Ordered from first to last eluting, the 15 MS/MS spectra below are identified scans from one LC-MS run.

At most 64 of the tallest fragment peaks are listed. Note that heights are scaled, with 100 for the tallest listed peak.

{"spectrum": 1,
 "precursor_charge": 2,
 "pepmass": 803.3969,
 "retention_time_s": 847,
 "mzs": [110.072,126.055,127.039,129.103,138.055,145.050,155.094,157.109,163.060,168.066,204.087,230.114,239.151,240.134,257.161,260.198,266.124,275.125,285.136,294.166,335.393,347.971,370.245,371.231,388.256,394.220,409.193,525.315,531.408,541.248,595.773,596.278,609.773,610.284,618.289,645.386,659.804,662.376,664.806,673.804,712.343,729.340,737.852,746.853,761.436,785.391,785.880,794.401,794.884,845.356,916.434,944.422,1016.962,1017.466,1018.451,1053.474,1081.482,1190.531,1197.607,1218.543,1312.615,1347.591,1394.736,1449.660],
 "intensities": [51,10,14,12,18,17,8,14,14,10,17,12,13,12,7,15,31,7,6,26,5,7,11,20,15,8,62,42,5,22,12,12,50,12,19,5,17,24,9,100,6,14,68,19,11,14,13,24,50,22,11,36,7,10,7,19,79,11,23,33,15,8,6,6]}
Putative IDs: {"RHDSGYEVHHQKL": "99%"}
What each peak is: {"110.072": "immonium H", "257.161": "QK internal", "260.198": "y2+", "266.124": "HQ internal", "275.125": "HH internal", "294.166": "b2+", "370.245": "y3-H2O+", "371.231": "y3-NH3+", "388.256": "y3+", "394.220": "HQK internal", "409.193": "b3+", "525.315": "y4+", "541.248": "b9++", "609.773": "b10++", "662.376": "y5+", "664.806": "b11-H2O++", "673.804": "b11++", "729.340": "b12-NH3++", "737.852": "b12++", "761.436": "y6+", "794.401": "p-H2O++", "794.884": "p-NH3++", "845.356": "b7+", "916.434": "a8+", "944.422": "b8+", "1081.482": "b9+", "1197.607": "y10+", "1218.543": "b10+", "1312.615": "y11+"}

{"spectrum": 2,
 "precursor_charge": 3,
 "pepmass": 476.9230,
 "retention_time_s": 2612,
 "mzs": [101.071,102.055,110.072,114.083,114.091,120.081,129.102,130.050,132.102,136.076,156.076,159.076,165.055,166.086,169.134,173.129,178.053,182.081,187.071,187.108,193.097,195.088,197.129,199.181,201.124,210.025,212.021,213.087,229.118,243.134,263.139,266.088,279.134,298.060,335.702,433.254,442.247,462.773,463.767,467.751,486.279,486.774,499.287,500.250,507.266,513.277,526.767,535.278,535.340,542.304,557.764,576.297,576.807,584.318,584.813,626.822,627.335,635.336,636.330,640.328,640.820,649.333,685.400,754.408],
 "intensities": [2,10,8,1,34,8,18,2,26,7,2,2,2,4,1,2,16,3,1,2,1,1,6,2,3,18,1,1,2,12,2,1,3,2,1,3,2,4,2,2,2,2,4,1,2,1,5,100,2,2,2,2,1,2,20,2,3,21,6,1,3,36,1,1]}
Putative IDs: {"RAGSQLRNADVEL": "90%"}
What each peak is: {"101.071": "immonium Q", "102.055": "immonium E", "114.091": "y1-H2O+", "132.102": "y1+", "159.076": "AD-CO internal", "187.071": "AD internal", "201.124": "VE-CO internal", "229.118": "VE internal", "243.134": "y2-H2O+", "442.247": "b8++", "526.767": "b10-NH3++", "535.278": "b10++", "576.297": "b11-NH3++", "584.813": "b11++", "640.328": "b12-H2O++", "640.820": "b12-NH3++", "649.333": "b12++"}

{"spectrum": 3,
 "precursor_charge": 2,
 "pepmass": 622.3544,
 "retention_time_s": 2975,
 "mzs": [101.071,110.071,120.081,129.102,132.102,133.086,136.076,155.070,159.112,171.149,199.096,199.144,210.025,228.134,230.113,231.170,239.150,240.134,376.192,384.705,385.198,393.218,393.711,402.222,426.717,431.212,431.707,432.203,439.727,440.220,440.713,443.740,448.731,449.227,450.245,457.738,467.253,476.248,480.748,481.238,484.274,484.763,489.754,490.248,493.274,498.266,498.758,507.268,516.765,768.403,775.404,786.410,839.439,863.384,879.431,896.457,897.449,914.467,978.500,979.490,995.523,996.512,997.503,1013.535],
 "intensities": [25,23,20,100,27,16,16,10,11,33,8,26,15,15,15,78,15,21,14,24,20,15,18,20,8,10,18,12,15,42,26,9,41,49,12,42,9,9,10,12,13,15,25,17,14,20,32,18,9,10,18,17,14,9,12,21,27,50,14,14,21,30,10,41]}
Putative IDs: {"QKLNSNTQVVL": "90%"}
What each peak is: {"101.071": "a1+", "132.102": "y1+", "171.149": "VV-CO internal", "199.144": "VV internal", "228.134": "LN internal", "230.113": "TQ internal", "231.170": "y2+", "239.150": "b2-H2O+", "240.134": "b2-NH3+", "384.705": "b7-H2O++", "385.198": "b7-NH3++", "393.711": "b7++", "448.731": "b8-H2O++", "449.227": "b8-NH3++", "457.738": "b8++", "498.266": "b9-H2O++", "498.758": "b9-NH3++", "507.268": "b9++", "768.403": "b7-H2O+", "786.410": "b7+", "896.457": "b8-H2O+", "897.449": "b8-NH3+", "914.467": "b8+", "995.523": "b9-H2O+", "996.512": "b9-NH3+", "1013.535": "b9+"}

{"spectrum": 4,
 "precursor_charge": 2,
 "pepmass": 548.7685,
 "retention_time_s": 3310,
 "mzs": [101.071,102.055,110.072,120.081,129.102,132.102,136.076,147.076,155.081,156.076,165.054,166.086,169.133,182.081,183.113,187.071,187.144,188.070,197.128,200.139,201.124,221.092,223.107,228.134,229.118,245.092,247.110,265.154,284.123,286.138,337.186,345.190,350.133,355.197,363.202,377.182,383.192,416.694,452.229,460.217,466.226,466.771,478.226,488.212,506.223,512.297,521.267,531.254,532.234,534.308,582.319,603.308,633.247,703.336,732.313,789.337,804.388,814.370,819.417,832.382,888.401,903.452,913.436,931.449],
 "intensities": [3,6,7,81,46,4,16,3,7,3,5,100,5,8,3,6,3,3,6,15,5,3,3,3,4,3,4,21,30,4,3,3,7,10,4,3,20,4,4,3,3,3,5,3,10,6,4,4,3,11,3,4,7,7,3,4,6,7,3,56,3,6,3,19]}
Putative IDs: {"AKYGEPGEVF": "85%"}
What each peak is: {"102.055": "immonium E", "120.081": "immonium F", "136.076": "immonium Y", "155.081": "PG internal", "166.086": "y1+", "183.113": "b2-NH3+", "187.071": "GE internal", "200.139": "b2+", "201.124": "EV-CO internal", "221.092": "YG internal", "229.118": "EV internal", "265.154": "y2+", "284.123": "GEP internal", "286.138": "GEV internal", "345.190": "b3-H2O+", "350.133": "YGE internal", "363.202": "b3+", "383.192": "PGEV internal", "416.694": "b8++", "466.226": "b9++", "478.226": "KYGE internal", "531.254": "b5-H2O+", "532.234": "b5-NH3+", "703.336": "b7+", "804.388": "a8+", "814.370": "b8-H2O+", "832.382": "b8+", "903.452": "a9+", "913.436": "b9-H2O+", "931.449": "b9+"}

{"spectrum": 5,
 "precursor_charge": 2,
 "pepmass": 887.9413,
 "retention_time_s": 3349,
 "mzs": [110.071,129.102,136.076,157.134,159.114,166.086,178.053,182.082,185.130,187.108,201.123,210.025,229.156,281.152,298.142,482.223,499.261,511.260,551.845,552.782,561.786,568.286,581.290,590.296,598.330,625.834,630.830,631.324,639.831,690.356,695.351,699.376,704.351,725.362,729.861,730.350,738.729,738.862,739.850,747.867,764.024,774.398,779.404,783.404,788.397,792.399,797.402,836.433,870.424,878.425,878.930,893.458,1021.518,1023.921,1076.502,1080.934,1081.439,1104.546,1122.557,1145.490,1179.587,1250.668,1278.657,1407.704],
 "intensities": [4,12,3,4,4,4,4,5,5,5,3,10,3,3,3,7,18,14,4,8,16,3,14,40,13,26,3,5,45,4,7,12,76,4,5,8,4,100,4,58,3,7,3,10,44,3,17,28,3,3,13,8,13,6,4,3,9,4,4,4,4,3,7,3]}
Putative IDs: {"RGGLDVTHGQTGVESVY": "99%"}
What each peak is: {"110.071": "immonium H", "136.076": "immonium Y", "159.114": "SV-CO internal", "182.082": "y1+", "187.108": "SV internal", "201.123": "VT internal", "281.152": "y2+", "499.261": "b5+", "511.260": "b10++", "552.782": "b11-H2O++", "561.786": "b11++", "581.290": "b12-H2O++", "590.296": "b12++", "598.330": "b6+", "630.830": "b13-H2O++", "631.324": "b13-NH3++", "639.831": "b13++", "695.351": "b14-H2O++", "699.376": "b7+", "704.351": "b14++", "738.862": "b15-H2O++", "747.867": "b15++", "788.397": "b16-H2O++", "797.402": "b16++", "836.433": "b8+", "878.930": "p-H2O++", "893.458": "b9+", "1021.518": "b10+", "1076.502": "y10+", "1104.546": "b11-H2O+", "1122.557": "b11+", "1179.587": "b12+", "1278.657": "b13+", "1407.704": "b14+"}

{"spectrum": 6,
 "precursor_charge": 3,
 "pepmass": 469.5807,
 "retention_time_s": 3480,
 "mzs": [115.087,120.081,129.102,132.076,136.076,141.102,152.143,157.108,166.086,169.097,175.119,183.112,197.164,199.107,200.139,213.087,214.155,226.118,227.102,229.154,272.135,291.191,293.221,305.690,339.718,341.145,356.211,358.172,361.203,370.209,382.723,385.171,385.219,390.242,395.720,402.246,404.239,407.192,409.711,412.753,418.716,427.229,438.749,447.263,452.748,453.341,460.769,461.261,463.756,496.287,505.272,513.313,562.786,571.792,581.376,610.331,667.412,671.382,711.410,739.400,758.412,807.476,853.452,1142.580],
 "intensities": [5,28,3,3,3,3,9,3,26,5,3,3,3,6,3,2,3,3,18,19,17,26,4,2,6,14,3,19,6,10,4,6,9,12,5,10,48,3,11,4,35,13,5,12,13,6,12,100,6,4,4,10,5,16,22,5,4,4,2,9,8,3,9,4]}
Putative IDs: {"RKGSLESPATDVF": "90%"}
What each peak is: {"120.081": "immonium F", "166.086": "y1+", "463.756": "b9++", "505.272": "b10-H2O++", "562.786": "b11-H2O++", "571.792": "b11++", "671.382": "b6+", "758.412": "b7+", "1142.580": "b11+"}

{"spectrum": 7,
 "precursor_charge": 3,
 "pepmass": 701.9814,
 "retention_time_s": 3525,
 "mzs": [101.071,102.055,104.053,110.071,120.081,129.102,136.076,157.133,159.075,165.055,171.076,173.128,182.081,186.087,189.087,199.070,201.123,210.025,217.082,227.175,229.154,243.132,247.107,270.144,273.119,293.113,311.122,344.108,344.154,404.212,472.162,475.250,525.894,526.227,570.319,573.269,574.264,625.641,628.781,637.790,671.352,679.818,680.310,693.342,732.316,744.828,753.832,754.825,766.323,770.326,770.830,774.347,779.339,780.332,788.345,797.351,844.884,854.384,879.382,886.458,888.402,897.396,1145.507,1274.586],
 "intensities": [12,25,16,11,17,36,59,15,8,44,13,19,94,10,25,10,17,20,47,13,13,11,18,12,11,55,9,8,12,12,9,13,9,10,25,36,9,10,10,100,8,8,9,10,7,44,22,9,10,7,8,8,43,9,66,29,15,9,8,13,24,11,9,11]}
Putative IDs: {"LRYHTSQSGDEMTSLSEY": "99%"}
What each peak is: {"101.071": "immonium Q", "102.055": "immonium E", "104.053": "immonium M", "110.071": "immonium H", "136.076": "immonium Y", "171.076": "TS-H2O internal", "173.128": "SL-CO internal", "182.081": "y1+", "189.087": "TS internal", "199.070": "SE-H2O internal", "201.123": "SL internal", "217.082": "SE internal", "273.119": "QSG internal", "293.113": "y2-H2O+", "311.122": "y2+", "570.319": "b4+", "573.269": "b10++", "628.781": "b11-H2O++", "637.790": "b11++", "671.352": "b5+", "744.828": "b13-H2O++", "753.832": "b13++", "788.345": "b14-H2O++", "797.351": "b14++", "844.884": "b15-H2O++", "886.458": "b7+", "888.402": "b16-H2O++", "897.396": "b16++", "1274.586": "b11+"}

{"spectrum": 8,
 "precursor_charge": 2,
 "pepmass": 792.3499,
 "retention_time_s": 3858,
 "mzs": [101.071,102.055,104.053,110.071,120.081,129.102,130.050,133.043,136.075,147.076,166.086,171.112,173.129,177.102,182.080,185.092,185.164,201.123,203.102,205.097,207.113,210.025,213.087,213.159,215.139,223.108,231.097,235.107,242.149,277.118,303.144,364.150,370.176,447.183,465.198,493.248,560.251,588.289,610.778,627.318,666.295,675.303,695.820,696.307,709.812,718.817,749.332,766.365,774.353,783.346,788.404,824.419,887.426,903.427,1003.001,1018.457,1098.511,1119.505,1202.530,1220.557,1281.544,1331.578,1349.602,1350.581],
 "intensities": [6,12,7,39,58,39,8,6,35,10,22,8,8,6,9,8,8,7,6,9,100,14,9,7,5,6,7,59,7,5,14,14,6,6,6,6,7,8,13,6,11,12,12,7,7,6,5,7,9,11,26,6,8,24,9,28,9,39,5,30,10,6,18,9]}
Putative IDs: {"SFETTDDSLREHF": "99%"}
What each peak is: {"102.055": "immonium E", "110.071": "immonium H", "120.081": "immonium F", "166.086": "y1+", "173.129": "SL-CO internal", "185.092": "TT-H2O internal", "201.123": "SL internal", "203.102": "TT internal", "207.113": "a2+", "213.087": "ET-H2O internal", "231.097": "ET internal", "235.107": "b2+", "277.118": "FE internal", "303.144": "y2+", "364.150": "b3+", "447.183": "b4-H2O+", "465.198": "b4+", "560.251": "y9++", "588.289": "y4+", "610.778": "y10++", "666.295": "y11-H2O++", "675.303": "y11++", "709.812": "b12++", "783.346": "p-H2O++", "788.404": "y6+", "903.427": "y7+", "1018.457": "y8+", "1119.505": "y9+", "1202.530": "y10-H2O+", "1220.557": "y10+", "1281.544": "b11+", "1331.578": "y11-H2O+", "1349.602": "y11+"}

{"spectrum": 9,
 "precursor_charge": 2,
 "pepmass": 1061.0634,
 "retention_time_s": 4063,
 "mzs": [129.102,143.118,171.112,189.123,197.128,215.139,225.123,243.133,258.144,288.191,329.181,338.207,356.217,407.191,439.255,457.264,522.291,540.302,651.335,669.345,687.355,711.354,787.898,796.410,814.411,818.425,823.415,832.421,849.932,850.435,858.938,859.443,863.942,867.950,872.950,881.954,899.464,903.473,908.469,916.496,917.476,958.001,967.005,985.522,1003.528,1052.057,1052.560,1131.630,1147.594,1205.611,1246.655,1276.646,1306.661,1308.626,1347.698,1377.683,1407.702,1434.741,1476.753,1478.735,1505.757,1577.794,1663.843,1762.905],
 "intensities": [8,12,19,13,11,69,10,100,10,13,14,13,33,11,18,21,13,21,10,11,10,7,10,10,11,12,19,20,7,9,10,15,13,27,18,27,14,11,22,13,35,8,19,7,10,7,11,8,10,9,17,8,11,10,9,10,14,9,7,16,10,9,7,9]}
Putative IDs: {"EIITTEKTSKDTSASAVAVGL": "99%"}
What each peak is: {"171.112": "y2-H2O+", "189.123": "y2+", "215.139": "a2+", "225.123": "b2-H2O+", "243.133": "b2+", "258.144": "EK internal", "288.191": "y3+", "329.181": "ASAV internal", "338.207": "b3-H2O+", "356.217": "b3+", "439.255": "b4-H2O+", "457.264": "b4+", "540.302": "b5-H2O+", "669.345": "b6-H2O+", "687.355": "b6+", "787.898": "b15-H2O++", "823.415": "b16-H2O++", "832.421": "b16++", "872.950": "b17-H2O++", "881.954": "b17++", "899.464": "b8-NH3+", "908.469": "b18-H2O++", "916.496": "b8+", "917.476": "b18++", "958.001": "b19-H2O++", "967.005": "b19++", "985.522": "b9-H2O+", "1003.528": "b9+", "1052.057": "p-H2O++", "1052.560": "p-NH3++", "1131.630": "b10+", "1246.655": "b11+", "1347.698": "b12+", "1434.741": "b13+", "1505.757": "b14+", "1663.843": "b16+", "1762.905": "b17+"}

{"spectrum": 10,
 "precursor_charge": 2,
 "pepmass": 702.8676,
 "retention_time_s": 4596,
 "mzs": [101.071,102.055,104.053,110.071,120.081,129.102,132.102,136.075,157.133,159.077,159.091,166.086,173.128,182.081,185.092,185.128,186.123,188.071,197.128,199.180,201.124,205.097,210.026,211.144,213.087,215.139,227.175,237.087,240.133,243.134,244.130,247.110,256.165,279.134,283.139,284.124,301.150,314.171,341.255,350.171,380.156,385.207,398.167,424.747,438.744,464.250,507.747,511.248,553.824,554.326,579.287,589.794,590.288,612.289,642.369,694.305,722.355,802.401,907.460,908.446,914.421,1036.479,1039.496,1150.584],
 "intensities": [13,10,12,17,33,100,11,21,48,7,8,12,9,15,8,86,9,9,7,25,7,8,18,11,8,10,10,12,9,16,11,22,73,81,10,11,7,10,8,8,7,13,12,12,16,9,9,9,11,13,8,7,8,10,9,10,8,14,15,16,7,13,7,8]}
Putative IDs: {"LAALETLDNGKPY": "90%"}
What each peak is: {"102.055": "immonium E", "136.075": "immonium Y", "157.133": "a2+", "182.081": "y1+", "185.128": "b2+", "256.165": "b3+", "279.134": "y2+", "314.171": "ALE internal", "385.207": "AALE internal", "464.250": "y4+"}

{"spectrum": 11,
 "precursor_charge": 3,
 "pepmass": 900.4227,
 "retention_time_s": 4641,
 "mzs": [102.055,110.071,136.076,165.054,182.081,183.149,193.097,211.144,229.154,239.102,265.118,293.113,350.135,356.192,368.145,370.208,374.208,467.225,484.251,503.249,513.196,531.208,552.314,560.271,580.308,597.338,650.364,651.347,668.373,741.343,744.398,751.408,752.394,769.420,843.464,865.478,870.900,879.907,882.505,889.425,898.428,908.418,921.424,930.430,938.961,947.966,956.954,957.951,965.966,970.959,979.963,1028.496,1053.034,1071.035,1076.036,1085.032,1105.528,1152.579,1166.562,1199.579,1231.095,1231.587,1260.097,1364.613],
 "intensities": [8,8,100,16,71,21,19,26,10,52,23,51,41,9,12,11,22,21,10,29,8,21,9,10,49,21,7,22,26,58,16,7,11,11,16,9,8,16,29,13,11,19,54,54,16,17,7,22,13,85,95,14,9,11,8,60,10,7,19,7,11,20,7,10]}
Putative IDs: {"ASGRTTGIVM[Oxidation]DSGDGVTHTVPIYEGY": "90%"}
What each peak is: {"102.055": "immonium E", "110.071": "immonium H", "136.076": "immonium Y", "182.081": "y1+", "183.149": "PI-CO internal", "211.144": "PI internal", "239.102": "y2+", "265.118": "YE-CO internal", "293.113": "YE internal", "350.135": "y3-H2O+", "368.145": "y3+", "374.208": "PIY internal", "503.249": "PIYE internal", "513.196": "y4-H2O+", "531.208": "y4+", "560.271": "PIYEG internal", "741.343": "y6+", "744.398": "b8+", "843.464": "b9+", "870.900": "b18-H2O++", "879.907": "b18++", "921.424": "b19-H2O++", "930.430": "b19++", "970.959": "b20-H2O++", "979.963": "b20++", "1028.496": "b21++", "1076.036": "b22-H2O++", "1085.032": "b22++", "1105.528": "b11+", "1166.562": "b23++", "1231.095": "b24++", "1231.587": "b24++ iso1", "1364.613": "b14+"}

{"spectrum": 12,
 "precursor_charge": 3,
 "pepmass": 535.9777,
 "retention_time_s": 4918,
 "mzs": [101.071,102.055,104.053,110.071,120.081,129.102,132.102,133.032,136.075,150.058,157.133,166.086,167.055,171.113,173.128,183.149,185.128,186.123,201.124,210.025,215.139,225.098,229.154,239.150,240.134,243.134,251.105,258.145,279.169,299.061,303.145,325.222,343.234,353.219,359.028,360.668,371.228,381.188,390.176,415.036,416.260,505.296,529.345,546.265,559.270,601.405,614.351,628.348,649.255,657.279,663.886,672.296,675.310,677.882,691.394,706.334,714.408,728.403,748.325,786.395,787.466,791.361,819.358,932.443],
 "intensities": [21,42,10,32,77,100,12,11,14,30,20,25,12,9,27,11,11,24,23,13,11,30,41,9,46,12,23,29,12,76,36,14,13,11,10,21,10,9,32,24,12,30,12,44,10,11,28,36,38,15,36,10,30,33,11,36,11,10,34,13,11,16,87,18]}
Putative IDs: {"KLVFLGEQSVGKTSL": "90%"}
What each peak is: {"101.071": "immonium Q", "102.055": "immonium E", "120.081": "immonium F", "132.102": "y1+", "201.124": "y2-H2O+", "505.296": "y5+", "601.405": "b5+", "691.394": "y7+", "787.466": "b7+"}
Probable co-eluting peptide: FDRDDVALEGVSHF [z=3] - y1+ 166.086, y2+ 303.145, y3+ 390.176, y5+ 546.265, b5+ 649.255, y6+ 675.310, b6+ 748.325, b7+ 819.358, b8+ 932.443

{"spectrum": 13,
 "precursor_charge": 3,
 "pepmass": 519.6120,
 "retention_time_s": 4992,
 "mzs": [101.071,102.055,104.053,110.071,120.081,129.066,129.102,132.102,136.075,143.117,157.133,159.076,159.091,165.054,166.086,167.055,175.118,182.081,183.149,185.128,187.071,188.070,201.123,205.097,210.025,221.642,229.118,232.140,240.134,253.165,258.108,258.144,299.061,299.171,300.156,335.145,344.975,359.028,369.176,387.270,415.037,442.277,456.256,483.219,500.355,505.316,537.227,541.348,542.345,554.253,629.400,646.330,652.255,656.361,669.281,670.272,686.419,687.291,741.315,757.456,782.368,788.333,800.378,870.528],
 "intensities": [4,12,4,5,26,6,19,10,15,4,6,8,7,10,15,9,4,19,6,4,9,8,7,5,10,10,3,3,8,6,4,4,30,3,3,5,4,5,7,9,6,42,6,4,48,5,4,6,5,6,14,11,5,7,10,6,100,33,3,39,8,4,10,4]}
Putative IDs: {"EKENADLAGELRVL": "99%"}
What each peak is: {"101.071": "AG-CO internal", "102.055": "a1+", "129.066": "AG internal", "132.102": "y1+", "157.133": "LA-CO internal", "159.076": "AD-CO internal", "185.128": "LA internal", "187.071": "AD internal", "201.123": "DL-CO internal", "229.118": "DL internal", "240.134": "b2-H2O+", "258.108": "AGE internal", "258.144": "b2+", "300.156": "ADL internal", "335.145": "b6-H2O++", "369.176": "b3-H2O+", "387.270": "y3+", "456.256": "GELR internal", "483.219": "b4-H2O+", "500.355": "y4+", "554.253": "b5-H2O+", "629.400": "y5+", "669.281": "b6-H2O+", "670.272": "b6-NH3+", "686.419": "y6+", "687.291": "b6+", "757.456": "y7+", "782.368": "b7-H2O+", "800.378": "b7+"}

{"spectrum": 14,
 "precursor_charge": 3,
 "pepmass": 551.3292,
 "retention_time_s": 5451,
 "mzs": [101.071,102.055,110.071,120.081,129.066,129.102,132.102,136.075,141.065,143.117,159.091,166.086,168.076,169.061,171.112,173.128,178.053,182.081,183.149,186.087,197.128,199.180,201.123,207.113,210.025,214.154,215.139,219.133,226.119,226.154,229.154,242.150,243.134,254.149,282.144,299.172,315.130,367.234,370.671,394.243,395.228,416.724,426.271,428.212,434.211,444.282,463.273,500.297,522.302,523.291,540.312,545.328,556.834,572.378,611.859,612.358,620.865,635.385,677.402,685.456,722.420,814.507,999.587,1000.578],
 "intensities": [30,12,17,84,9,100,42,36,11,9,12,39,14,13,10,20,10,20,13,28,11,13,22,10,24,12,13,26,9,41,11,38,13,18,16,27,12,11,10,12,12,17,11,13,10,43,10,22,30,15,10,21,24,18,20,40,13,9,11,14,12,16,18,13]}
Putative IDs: {"QGILQLGQELKPKSL": "99%"}
What each peak is: {"101.071": "a1+", "102.055": "immonium E", "132.102": "y1+", "143.117": "GI-CO internal", "168.076": "b2-H2O+", "169.061": "b2-NH3+", "171.112": "GI internal", "186.087": "b2+", "201.123": "y2-H2O+", "214.154": "LQ-CO internal", "215.139": "EL-CO internal", "219.133": "y2+", "226.154": "KP internal", "242.150": "LQ internal", "243.134": "EL internal", "282.144": "b3-NH3+", "299.172": "b3+", "315.130": "GQE internal", "394.243": "b4-H2O+", "395.228": "b4-NH3+", "426.271": "y4-H2O+", "428.212": "LGQE internal", "444.282": "y4+", "463.273": "y8-NH3++", "500.297": "y9++", "522.302": "b5-H2O+", "523.291": "b5-NH3+", "540.312": "b5+", "545.328": "p-H2O+++", "556.834": "y10++", "572.378": "y5+", "611.859": "y11-H2O++", "612.358": "y11-NH3++", "620.865": "y11++", "635.385": "b6-H2O+", "677.402": "y12++", "685.456": "y6+", "814.507": "y7+", "999.587": "y9+"}

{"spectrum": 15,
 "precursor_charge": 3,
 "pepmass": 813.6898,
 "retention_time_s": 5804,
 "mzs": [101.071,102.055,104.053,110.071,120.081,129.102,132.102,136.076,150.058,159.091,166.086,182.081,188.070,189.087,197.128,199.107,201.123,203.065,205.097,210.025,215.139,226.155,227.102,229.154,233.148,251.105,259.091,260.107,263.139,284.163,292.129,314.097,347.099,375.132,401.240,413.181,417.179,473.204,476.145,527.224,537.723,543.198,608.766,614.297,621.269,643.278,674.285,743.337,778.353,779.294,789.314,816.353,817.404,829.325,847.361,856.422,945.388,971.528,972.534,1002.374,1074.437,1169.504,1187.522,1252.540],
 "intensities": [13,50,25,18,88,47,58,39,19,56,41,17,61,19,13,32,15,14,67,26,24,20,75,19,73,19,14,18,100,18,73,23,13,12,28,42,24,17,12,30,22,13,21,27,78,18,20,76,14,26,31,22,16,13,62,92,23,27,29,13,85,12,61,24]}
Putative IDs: {"DSEPKC[Carbamidomethyl]VEELPEWNFDGSSTL": "90%"}
What each peak is: {"102.055": "immonium E", "120.081": "immonium F", "132.102": "y1+", "159.091": "immonium W", "203.065": "b2+", "215.139": "y2-H2O+", "233.148": "y2+", "314.097": "b3-H2O+", "413.181": "PEW internal", "473.204": "b8++", "527.224": "PEWN internal", "537.723": "b9++", "614.297": "PKC[Carbamidomethyl]VE internal", "743.337": "PKC[Carbamidomethyl]VEE internal", "789.314": "PEWNFD internal", "816.353": "b7+", "945.388": "b8+", "1074.437": "b9+", "1169.504": "b10-H2O+", "1187.522": "b10+", "1252.540": "y11+"}

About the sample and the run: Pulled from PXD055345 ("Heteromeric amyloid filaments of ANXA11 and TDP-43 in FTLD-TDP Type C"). Sample species: Homo sapiens. The sample: material: prefrontal cortex, sarkosyl-insoluble filament extract; clinical group: FTLD-TDP type C; extract: sarkosyl-insoluble, chymotrypsin digest; fraction: 2. For digestion, chymotrypsin was used. MS/MS on Q Exactive Plus, fragmentation by HCD.